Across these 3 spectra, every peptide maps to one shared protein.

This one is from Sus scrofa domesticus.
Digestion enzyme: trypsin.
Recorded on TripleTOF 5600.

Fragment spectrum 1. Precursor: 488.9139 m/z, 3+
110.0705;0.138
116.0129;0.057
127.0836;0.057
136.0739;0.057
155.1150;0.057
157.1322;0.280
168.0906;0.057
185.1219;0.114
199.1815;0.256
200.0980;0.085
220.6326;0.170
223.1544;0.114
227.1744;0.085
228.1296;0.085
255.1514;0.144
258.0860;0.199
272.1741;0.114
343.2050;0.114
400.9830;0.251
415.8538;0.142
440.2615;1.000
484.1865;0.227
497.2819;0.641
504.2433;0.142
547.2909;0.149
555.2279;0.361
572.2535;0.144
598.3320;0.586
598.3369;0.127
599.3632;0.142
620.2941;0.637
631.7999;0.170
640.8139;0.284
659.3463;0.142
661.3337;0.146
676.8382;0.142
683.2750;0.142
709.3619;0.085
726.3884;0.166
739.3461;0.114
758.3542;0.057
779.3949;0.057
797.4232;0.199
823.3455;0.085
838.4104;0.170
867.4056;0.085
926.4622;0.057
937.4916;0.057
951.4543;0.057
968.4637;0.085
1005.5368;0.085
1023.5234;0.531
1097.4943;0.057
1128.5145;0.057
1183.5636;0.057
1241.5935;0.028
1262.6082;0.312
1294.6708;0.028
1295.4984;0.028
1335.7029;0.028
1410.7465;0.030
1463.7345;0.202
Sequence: ALPC[Carbamidomethyl]PEAQTGPAPR
Estimated probability: 99%
Fragment assignments:
* 272.1741 = y2 +PR
* 343.2050 = y3 +A
* 440.2615 = y4 +P
* 220.6326 = y4++
* 497.2819 = y5 +G
* 598.3320 = y6 +T
* 726.3884 = y7 +Q
* 797.4232 = y8 +A
* 926.4622 = y9 +E
* 1023.5234 = y10 +P
* 1183.5636 = y11 +C[Carbamidomethyl]
* 640.8139 = y12++ +P
* 739.3461 = b7
* 867.4056 = b8 +Q
* 968.4637 = b9 +T
* 709.3619 = y7-NH3
* 1262.6082 = y12-H2O
* 631.7999 = y12-H2O++
* 157.1322 = a2
* 484.1865 = internal PC[Carbamidomethyl]PE
* 555.2279 = internal PC[Carbamidomethyl]PEA

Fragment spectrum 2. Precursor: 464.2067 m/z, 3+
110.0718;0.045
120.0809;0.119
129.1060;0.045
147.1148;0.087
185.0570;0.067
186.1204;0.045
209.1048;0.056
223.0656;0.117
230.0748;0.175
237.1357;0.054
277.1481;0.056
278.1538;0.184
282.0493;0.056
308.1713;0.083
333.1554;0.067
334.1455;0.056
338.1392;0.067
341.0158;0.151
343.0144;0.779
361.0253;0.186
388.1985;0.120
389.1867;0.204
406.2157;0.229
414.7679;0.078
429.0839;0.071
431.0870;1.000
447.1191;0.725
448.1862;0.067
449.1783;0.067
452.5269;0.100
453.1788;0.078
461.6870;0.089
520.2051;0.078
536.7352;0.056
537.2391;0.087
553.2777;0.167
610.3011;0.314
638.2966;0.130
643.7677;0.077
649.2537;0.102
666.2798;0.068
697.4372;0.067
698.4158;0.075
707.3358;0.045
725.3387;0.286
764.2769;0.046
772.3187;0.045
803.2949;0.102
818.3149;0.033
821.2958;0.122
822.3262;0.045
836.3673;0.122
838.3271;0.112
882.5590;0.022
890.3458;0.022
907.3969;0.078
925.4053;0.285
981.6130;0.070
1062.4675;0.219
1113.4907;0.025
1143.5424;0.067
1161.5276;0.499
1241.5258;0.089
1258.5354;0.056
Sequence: DNVHAEDGFQMK
Estimated probability: 99%
Fragment assignments:
* 147.1148 = y1 +K
* 278.1538 = y2 +M
* 406.2157 = y3 +Q
* 553.2777 = y4 +F
* 277.1481 = y4++
* 610.3011 = y5 +G
* 725.3387 = y6 +D
* 925.4053 = y8 +AE
* 1062.4675 = y9 +H
* 1161.5276 = y10 +V
* 638.2966 = y11++ +N
* 230.0748 = b2 +DN
* 537.2391 = b5 +VHA
* 666.2798 = b6 +E
* 838.3271 = b8 +DG
* 388.1985 = y3-H2O
* 389.1867 = y3-NH3
* 836.3673 = y7-H2O
* 907.3969 = y8-H2O
* 1143.5424 = y10-H2O
* 1258.5354 = y11-NH3
* 448.1862 = b4-H2O
* 449.1783 = b4-NH3
* 520.2051 = b5-NH3
* 649.2537 = b6-NH3
* 764.2769 = b7-NH3
* 821.2958 = b8-NH3
* 209.1048 = internal HA
* 237.1357 = internal VH
* 308.1713 = internal VHA
* 333.1554 = internal GFQ
* 110.0718 = imm H
* 120.0809 = imm F

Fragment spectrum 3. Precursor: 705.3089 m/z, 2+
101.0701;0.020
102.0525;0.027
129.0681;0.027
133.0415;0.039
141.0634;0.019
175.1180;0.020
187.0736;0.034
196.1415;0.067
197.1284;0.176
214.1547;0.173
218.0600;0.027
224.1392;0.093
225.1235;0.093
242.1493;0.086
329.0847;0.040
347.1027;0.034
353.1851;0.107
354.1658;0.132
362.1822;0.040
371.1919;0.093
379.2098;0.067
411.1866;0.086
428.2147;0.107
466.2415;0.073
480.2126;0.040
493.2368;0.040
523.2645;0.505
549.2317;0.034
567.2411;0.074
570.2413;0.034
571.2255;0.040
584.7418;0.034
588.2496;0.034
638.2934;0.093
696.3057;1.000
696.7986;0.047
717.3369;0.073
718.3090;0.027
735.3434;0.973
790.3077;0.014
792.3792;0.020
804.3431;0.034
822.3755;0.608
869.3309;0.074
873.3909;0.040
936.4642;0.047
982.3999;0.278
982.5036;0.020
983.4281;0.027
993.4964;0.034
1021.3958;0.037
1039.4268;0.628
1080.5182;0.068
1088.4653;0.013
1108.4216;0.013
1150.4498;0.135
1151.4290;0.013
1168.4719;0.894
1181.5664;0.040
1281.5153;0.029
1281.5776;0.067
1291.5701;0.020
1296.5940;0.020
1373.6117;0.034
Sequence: QLEGC[Carbamidomethyl]SPDGSGFR
Estimated probability: 99%
Fragment assignments:
* 175.1180 = y1 +R
* 379.2098 = y3 +GF
* 466.2415 = y4 +S
* 523.2645 = y5 +G
* 638.2934 = y6 +D
* 735.3434 = y7 +P
* 822.3755 = y8 +S
* 982.3999 = y9 +C[Carbamidomethyl]
* 1039.4268 = y10 +G
* 1168.4719 = y11 +E
* 584.7418 = y11++
* 1281.5776 = y12 +L
* 242.1493 = b2 +QL
* 371.1919 = b3 +E
* 428.2147 = b4 +G
* 588.2496 = b5 +C[Carbamidomethyl]
* 362.1822 = y3-NH3
* 717.3369 = y7-H2O
* 718.3090 = y7-NH3
* 1150.4498 = y11-H2O
* 1151.4290 = y11-NH3
* 224.1392 = b2-H2O
* 225.1235 = b2-NH3
* 353.1851 = b3-H2O
* 354.1658 = b3-NH3
* 411.1866 = b4-NH3
* 570.2413 = b5-H2O
* 571.2255 = b5-NH3
* 869.3309 = b8-H2O
* 101.0701 = a1
* 214.1547 = a2
* 696.3057 = precursor-H2O++
* 696.7986 = precursor-NH3++
* 187.0736 = internal EG
* 218.0600 = internal GC[Carbamidomethyl]
* 347.1027 = internal EGC[Carbamidomethyl]
* 133.0415 = imm C(cam)

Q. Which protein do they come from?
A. Heat shock protein beta-9 (A0A4X1U196).

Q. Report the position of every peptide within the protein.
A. DNVHAEDGFQMK (46-57), QLEGCSPDGSGFR (84-96), ALPCPEAQTGPAPR (134-147).

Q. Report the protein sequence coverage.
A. Of 160 residues, they cover 39 (24%).